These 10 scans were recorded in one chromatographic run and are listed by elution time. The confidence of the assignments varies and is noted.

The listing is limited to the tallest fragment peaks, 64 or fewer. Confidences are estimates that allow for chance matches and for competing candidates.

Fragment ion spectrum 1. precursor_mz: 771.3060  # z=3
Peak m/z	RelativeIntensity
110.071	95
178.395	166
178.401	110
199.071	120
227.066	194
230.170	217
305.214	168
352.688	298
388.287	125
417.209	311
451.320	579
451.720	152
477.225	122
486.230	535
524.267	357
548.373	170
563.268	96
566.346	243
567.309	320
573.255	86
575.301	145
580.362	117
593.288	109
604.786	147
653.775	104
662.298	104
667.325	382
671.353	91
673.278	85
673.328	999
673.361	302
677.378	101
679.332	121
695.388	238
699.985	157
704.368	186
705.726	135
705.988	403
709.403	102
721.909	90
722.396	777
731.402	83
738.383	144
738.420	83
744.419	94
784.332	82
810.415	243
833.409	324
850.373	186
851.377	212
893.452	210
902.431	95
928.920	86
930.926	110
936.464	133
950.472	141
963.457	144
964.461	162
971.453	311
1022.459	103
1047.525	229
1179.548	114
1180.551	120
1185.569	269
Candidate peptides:
#1 [TMTpro]-FDHES[Phospho]S[Phospho]PGT[Phospho]DEDK[TMTpro] - 99%
Monoisotopic mass: 2310.8981 Da
Precursor error: -0.8 ppm
Protein's organism: Homo sapiens
Observed mass: 2310.896 Da
Interpreted peaks: 110.071 -> imm H | 305.214 -> tag ion | 352.688 -> b3++ | 417.209 -> b4++ | 451.320 -> y1 | 451.720 -> b5-H3PO4++ | 524.267 -> y7-H3PO4++ | 566.346 -> y2 | 567.309 -> b2 | 573.255 -> y7++ | 677.378 -> y3-H2O | 695.388 -> y3 | 704.368 -> b3 | 810.415 -> y4 | 833.409 -> b4 | 893.452 -> y5-H3PO4 | 902.431 -> b5-H3PO4 | 950.472 -> y6-H3PO4 | 1047.525 -> y7-H3PO4

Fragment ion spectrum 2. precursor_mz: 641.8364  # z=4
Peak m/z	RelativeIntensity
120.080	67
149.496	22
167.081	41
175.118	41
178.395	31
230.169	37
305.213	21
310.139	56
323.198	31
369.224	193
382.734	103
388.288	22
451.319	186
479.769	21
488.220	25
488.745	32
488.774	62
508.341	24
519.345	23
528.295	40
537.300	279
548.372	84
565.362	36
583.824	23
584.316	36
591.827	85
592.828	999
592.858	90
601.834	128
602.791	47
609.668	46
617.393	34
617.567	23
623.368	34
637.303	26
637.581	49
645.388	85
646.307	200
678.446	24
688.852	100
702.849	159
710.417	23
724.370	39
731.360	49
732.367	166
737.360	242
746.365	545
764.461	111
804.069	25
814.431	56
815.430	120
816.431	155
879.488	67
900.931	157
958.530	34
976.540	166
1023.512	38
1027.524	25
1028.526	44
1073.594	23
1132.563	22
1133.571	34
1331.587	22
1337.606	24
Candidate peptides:
#1 [TMTpro]-EEC[Carbamidomethyl]PRPMSISPPDFS[Dehydrated]PK[TMTpro] - 90%
Monoisotopic mass: 2563.3060 Da
Precursor error: +4.1 ppm
Protein's organism: Homo sapiens
Observed mass: 2563.316 Da
Interpreted peaks: 120.080 -> imm F | 167.081 -> int(S[Dehydrated]P) | 305.213 -> tag ion | 310.139 -> int(PPD) | 382.734 -> y4++ | 451.319 -> y1 | 479.769 -> y6-H2O++ | 488.745 -> b5++ | 488.774 -> y6++ | 528.295 -> y7-H2O++ | 537.300 -> y7++ | 548.372 -> y2 | 602.791 -> b7++ | 617.393 -> y3 | 637.303 -> b8-H2O++ | 637.581 -> prec-NH3++++ | 646.307 -> b8++ | 702.849 -> b9++ | 737.360 -> b10-H2O++ | 746.365 -> b10++ | 764.461 -> y4 | 879.488 -> y5 | 900.931 -> b13++ | 958.530 -> y6-H2O | 976.540 -> y6 | 1073.594 -> y7

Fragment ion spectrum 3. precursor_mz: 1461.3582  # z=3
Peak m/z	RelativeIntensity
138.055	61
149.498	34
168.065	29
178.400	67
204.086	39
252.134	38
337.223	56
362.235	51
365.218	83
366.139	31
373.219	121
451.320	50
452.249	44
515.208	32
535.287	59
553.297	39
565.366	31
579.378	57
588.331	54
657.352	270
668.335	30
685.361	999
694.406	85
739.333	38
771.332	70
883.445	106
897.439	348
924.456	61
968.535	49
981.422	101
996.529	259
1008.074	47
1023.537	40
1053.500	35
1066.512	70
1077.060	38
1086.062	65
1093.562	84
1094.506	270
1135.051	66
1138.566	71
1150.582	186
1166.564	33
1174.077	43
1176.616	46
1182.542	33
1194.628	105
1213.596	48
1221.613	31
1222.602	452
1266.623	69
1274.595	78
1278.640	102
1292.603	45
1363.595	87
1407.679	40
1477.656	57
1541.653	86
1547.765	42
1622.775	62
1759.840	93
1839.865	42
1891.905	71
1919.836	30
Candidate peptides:
#1 [TMTpro]-GPES[Phospho]PELPTPSENSMPPGLSTPTASQEGAGPVPDPSQPTR selected as M+1 - 90%
Monoisotopic mass: 4380.0429 Da
Protein's organism: Homo sapiens
Observed mass: 4381.053 Da (M+1 peak)
Interpreted peaks: 252.134 -> int(PPG) | 362.235 -> b1 | 365.218 -> int(PPGL) | 373.219 -> y3 | 452.249 -> int(PPGLS) | 515.208 -> int(PSENS) | 553.297 -> int(PPGLST) | 588.331 -> b3 | 657.352 -> b4-H3PO4 | 668.335 -> y6-NH3 | 685.361 -> y6 | 883.445 -> b6-H3PO4 | 897.439 -> y8 | 981.422 -> b6 | 1066.512 -> a7 | 1093.562 -> y10 | 1094.506 -> b7 | 1150.582 -> y11 | 1174.077 -> y24++ | 1194.628 -> b9-H3PO4 | 1213.596 -> y25-H2O++ | 1221.613 -> y12 | 1222.602 -> y25++ | 1274.595 -> b9-H2O | 1278.640 -> y13 | 1292.603 -> b9 | 1407.679 -> y14 | 1622.775 -> y16 | 1839.865 -> b15-H3PO4 | 1891.905 -> y19 | 1919.836 -> b15-H2O

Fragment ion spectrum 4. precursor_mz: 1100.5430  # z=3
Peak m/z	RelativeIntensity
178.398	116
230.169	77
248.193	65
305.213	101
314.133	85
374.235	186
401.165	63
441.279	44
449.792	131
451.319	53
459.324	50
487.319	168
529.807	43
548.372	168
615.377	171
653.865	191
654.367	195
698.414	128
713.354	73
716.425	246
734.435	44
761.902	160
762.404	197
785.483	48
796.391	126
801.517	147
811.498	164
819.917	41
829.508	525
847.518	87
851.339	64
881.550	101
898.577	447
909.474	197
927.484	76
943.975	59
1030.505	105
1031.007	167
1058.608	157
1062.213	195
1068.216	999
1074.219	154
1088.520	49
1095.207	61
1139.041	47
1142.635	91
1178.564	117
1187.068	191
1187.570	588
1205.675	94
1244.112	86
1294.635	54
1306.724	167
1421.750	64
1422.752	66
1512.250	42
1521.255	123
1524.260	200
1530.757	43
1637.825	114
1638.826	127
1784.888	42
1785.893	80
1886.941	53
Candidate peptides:
#1 [TMTpro]-S[Phospho]LQTLPTDSSTFDTDTFC[Carbamidomethyl]PPRPK[TMTpro] - 99%
Monoisotopic mass: 3298.6078 Da
Precursor error: -0.2 ppm
Protein's organism: Homo sapiens
Observed mass: 3298.607 Da
Interpreted peaks: 305.213 -> tag ion | 314.133 -> int(PTD) | 401.165 -> int(PTDS) | 441.279 -> y5-NH3++ | 449.792 -> y5++ | 451.319 -> y1 | 487.319 -> b2-H3PO4 | 529.807 -> y6++ | 548.372 -> y2 | 615.377 -> b3-H3PO4 | 653.865 -> y8++ | 654.367 -> y8++ iso1 | 713.354 -> b3 | 716.425 -> b4-H3PO4 | 761.902 -> y10++ | 762.404 -> y10++ iso1 | 796.391 -> b4-H2O | 801.517 -> y4 | 829.508 -> b5-H3PO4 | 881.550 -> y5-NH3 | 898.577 -> y5 | 909.474 -> b5-H2O | 927.484 -> b5 | 1030.505 -> y15++ | 1031.007 -> y15++ iso1 | 1058.608 -> y6 | 1142.635 -> b8-H3PO4 | 1178.564 -> y18-NH3++ | 1187.068 -> y18++ | 1205.675 -> y7 | 1306.724 -> y8 | 1421.750 -> y9 | 1422.752 -> y9 iso1 | 1637.825 -> y11 | 1638.826 -> y11 iso1 | 1784.888 -> y12 | 1785.893 -> y12 iso1

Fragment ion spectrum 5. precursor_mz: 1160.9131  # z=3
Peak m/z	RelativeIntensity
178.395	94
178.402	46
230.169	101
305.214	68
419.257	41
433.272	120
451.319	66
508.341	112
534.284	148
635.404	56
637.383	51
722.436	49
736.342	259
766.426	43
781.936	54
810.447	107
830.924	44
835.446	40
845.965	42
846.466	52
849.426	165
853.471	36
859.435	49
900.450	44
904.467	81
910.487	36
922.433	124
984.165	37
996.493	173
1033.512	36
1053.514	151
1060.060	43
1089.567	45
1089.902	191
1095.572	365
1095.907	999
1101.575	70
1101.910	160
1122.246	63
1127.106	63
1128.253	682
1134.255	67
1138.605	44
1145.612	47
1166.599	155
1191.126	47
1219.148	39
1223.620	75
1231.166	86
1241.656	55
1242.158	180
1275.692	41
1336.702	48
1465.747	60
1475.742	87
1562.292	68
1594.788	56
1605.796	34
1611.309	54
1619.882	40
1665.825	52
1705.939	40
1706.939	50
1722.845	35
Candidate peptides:
#1 [TMTpro]-QSVNVES[Phospho]ILGNSC[Carbamidomethyl]DPEEEAPPPVPVK[TMTpro] selected as M+1 - 25%
#2 [TMTpro]-ETNDDNYGPGPSLRPPNVAC[Carbamidomethyl]WRDGGK[TMTpro] - 20%
Observed mass: 3479.717 Da (M+1 peak)
Interpreted peaks (first sequence): 305.214 -> tag ion | 433.272 -> b1 | 451.319 -> y1 | 1223.620 -> b8-H2O | 1336.702 -> b9-H2O | 1594.788 -> b12-H2O

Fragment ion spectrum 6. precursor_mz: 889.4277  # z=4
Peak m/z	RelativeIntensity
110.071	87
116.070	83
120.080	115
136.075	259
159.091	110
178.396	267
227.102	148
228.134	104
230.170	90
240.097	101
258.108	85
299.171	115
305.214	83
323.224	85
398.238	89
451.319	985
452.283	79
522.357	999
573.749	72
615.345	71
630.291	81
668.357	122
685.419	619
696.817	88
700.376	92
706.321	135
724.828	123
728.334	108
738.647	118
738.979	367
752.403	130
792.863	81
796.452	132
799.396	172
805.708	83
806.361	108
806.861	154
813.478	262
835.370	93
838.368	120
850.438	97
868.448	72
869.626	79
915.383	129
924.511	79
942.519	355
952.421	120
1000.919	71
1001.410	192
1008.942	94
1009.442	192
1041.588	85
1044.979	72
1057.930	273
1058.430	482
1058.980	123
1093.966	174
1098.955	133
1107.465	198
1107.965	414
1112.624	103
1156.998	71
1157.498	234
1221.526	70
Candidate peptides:
#1 [TMTpro]-FYHSTGS[Phospho]LNGYGC[Carbamidomethyl]GDNVVQAVEQYAK[TMTpro] selected as M+2 - 45%
#2 [TMTpro]-FYHS[Phospho]TGSLNGYGC[Carbamidomethyl]GDNVVQAVEQYAK[TMTpro] selected as M+2 - 40%
#3 [TMTpro]-FYHST[Phospho]GSLNGYGC[Carbamidomethyl]GDNVVQAVEQYAK[TMTpro] selected as M+2 - 10%
Protein's organism: Homo sapiens
Observed mass: 3553.682 Da (M+2 peak)
Interpreted peaks (first sequence): 110.071 -> imm H | 120.080 -> imm F | 136.075 -> imm Y | 228.134 -> int(LN) | 240.097 -> int(EQ-H2O) | 258.108 -> int(EQ) | 299.171 -> int(VQA) | 305.214 -> tag ion | 398.238 -> int(VVQA) | 451.319 -> y1 | 452.283 -> b1 | 522.357 -> y2 | 573.749 -> b7-H2O++ | 615.345 -> b2 | 630.291 -> b8-H2O++ | 685.419 -> y3 | 724.828 -> b10++ | 752.403 -> b3 | 796.452 -> y4-NH3 | 806.361 -> b11++ | 806.861 -> b11++ iso1 | 813.478 -> y4 | 924.511 -> y5-H2O | 942.519 -> y5 | 1000.919 -> b15++ | 1008.942 -> b16-H3PO4++ | 1009.442 -> b16-H3PO4++ iso1 | 1041.588 -> y6 | 1057.930 -> b16++ | 1058.430 -> b16++ iso1 | 1098.955 -> b17-NH3++ | 1107.465 -> b17++ | 1107.965 -> b17++ iso1 | 1112.624 -> y7 | 1156.998 -> b18++ | 1157.498 -> b18++ iso1

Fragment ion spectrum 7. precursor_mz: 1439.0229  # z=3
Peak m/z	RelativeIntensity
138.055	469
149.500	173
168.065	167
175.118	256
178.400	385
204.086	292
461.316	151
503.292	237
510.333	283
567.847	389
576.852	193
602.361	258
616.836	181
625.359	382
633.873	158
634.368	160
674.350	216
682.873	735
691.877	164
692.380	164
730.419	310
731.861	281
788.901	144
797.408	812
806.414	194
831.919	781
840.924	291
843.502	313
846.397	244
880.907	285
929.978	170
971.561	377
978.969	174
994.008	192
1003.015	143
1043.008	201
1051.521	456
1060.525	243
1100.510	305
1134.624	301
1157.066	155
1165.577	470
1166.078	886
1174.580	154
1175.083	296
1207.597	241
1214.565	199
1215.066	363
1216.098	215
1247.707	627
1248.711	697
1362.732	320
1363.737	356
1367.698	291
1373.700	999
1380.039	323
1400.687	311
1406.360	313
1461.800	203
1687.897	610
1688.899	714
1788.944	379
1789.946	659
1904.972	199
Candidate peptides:
#1 [TMTpro]-RK[TMTpro]GS[Phospho]DDDGGDS[Phospho]PVQDIDTPEVDLYQLQVNTLR selected as M+1 - 95%
#2 [TMTpro]-RK[TMTpro]GS[Phospho]DDDGGDSPVQDIDT[Phospho]PEVDLYQLQVNTLR selected as M+1 - 5%
Monoisotopic mass: 4313.0387 Da
Protein's organism: Homo sapiens
Observed mass: 4314.047 Da (M+1 peak)
Interpreted peaks (first sequence): 175.118 -> y1 | 461.316 -> b1 | 503.292 -> y4 | 510.333 -> b4-H3PO4++ | 567.847 -> b5-H3PO4++ | 602.361 -> y5 | 616.836 -> b5++ | 625.359 -> b6-H3PO4++ | 674.350 -> b6++ | 682.873 -> b7-H3PO4++ | 730.419 -> y6 | 731.861 -> b7++ | 797.408 -> b10-H3PO4++ | 843.502 -> y7 | 846.397 -> b10++ | 880.907 -> b11-H3PO4++ | 971.561 -> y8 | 978.969 -> b13-H3PO4++ | 1100.510 -> b15-H3PO4++ | 1134.624 -> y9 | 1214.565 -> b17-H3PO4++ | 1215.066 -> b17-H3PO4++ iso1 | 1247.707 -> y10 | 1248.711 -> y10 iso1 | 1362.732 -> y11 | 1363.737 -> y11 iso1 | 1461.800 -> y12 | 1687.897 -> y14 | 1688.899 -> y14 iso1 | 1788.944 -> y15 | 1789.946 -> y15 iso1

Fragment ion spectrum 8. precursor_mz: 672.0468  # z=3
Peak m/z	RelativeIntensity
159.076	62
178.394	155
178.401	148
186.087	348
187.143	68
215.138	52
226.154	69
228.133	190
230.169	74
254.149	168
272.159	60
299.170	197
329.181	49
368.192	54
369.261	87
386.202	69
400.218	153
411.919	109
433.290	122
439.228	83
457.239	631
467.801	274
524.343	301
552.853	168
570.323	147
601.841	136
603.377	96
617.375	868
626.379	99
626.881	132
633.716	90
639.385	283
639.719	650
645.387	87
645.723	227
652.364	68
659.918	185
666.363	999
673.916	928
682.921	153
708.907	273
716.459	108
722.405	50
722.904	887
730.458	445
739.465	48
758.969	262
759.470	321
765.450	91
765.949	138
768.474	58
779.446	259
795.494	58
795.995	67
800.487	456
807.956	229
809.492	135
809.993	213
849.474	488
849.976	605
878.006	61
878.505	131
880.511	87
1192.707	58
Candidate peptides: unidentified
Observed mass: 2013.119 Da

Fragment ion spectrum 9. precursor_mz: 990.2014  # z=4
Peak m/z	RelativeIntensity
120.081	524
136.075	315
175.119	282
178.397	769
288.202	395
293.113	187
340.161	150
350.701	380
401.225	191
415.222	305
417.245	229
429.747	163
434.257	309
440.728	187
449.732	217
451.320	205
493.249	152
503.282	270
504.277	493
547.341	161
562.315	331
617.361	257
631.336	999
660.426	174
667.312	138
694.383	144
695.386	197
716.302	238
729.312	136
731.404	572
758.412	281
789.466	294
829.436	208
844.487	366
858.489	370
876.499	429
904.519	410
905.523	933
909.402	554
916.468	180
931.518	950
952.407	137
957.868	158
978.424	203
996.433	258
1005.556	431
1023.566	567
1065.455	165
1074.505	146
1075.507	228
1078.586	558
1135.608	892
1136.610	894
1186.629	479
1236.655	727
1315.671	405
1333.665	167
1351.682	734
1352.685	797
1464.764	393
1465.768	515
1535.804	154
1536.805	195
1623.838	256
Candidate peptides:
#1 [TMTpro]-EGAS[Phospho]PTSSSNEDSAANGSAETSALDTGFSLNLSELR selected as M+1 - 80%
#2 [TMTpro]-EGAS[Phospho]PTSSSNEDSAAN[Deamidated]GSAETSALDTGFSLNLSELR - 15%
Protein's organism: Homo sapiens
Observed mass: 3956.776 Da (M+1 peak)
Interpreted peaks (first sequence): 120.081 -> imm F | 175.119 -> y1 | 288.202 -> y2 | 417.245 -> y3 | 434.257 -> b1 | 504.277 -> y4 | 562.315 -> b3 | 617.361 -> y5 | 631.336 -> b4-H3PO4 | 729.312 -> b4 | 731.404 -> y6 | 829.436 -> b6-H3PO4 | 844.487 -> y7 | 909.402 -> b6-H2O | 916.468 -> b7-H3PO4 | 931.518 -> y8 | 996.433 -> b7-H2O | 1078.586 -> y9 | 1135.608 -> y10 | 1136.610 -> y10 iso1 | 1236.655 -> y11 | 1333.665 -> y12-H2O | 1351.682 -> y12 | 1352.685 -> y12 iso1 | 1464.764 -> y13 | 1465.768 -> y13 iso1 | 1535.804 -> y14 | 1536.805 -> y14 iso1

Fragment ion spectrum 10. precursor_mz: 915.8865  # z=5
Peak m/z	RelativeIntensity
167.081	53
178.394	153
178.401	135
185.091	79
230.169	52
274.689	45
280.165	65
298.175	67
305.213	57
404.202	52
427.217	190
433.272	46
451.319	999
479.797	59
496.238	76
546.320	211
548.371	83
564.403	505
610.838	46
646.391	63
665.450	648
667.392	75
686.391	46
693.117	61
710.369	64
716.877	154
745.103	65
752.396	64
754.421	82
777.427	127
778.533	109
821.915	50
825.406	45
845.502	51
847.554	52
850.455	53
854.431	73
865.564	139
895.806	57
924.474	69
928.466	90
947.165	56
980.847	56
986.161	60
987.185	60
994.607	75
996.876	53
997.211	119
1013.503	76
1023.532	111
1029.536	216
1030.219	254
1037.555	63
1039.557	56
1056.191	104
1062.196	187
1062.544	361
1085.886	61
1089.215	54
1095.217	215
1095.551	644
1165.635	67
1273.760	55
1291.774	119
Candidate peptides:
#1 [TMTpro]-TAS[Phospho]PLPLRPDAPVEK[TMTpro]S[Phospho]PEETATQVPSLESLTLK[TMTpro] selected as M+1 - 90%
Monoisotopic mass: 4573.4155 Da
Protein's organism: Homo sapiens
Observed mass: 4574.396 Da (M+1 peak)
Interpreted peaks: 167.081 -> int(PS-H2O) | 185.091 -> int(PS) | 280.165 -> int(PSL-H2O) | 298.175 -> int(PSL) | 305.213 -> tag ion | 427.217 -> int(PSLE) | 451.319 -> y1 | 546.320 -> b3-H3PO4 | 564.403 -> y2 | 610.838 -> b8++ | 646.391 -> y9++ | 665.450 -> y3 | 716.877 -> b10++ | 752.396 -> b11++ | 754.421 -> b15+++ | 778.533 -> y4 | 847.554 -> y5-H2O | 850.455 -> b13++ | 854.431 -> b5 | 865.564 -> y5 | 928.466 -> b19+++ | 994.607 -> y6 | 1062.196 -> b23+++ | 1095.217 -> b24+++ | 1095.551 -> b24+++ iso1 | 1165.635 -> b16-H3PO4++ | 1273.760 -> y9-H2O | 1291.774 -> y9

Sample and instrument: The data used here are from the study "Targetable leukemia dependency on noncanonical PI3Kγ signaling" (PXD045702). The sample was prepared from Homo sapiens. The study examines the dependency of acute leukemia cells on noncanonical PI3Kγ signaling, including PAK1 as a substrate, and the effects of the PI3Kγ inhibitor eganelisib. These runs are two injections of one TMTpro-18plex multiplexed phosphopeptide-enriched sample, so the conditions are mixed within each run. Urea lysis, reduction/alkylation, LysC/trypsin digestion, TMTpro-18plex labelling, Fe-NTA phosphopeptide enrichment (mini-phos), StageTip desalting; nanoLC on Accucore C18 column, Orbitrap Fusion Lumos with FAIMSpro, high-resolution MS2. Sample conditions: extract: phosphopeptide enrichment (Fe-NTA). Digestion was done with trypsin. Instrument used: Orbitrap Fusion Lumos. Fragmentation used: HCD.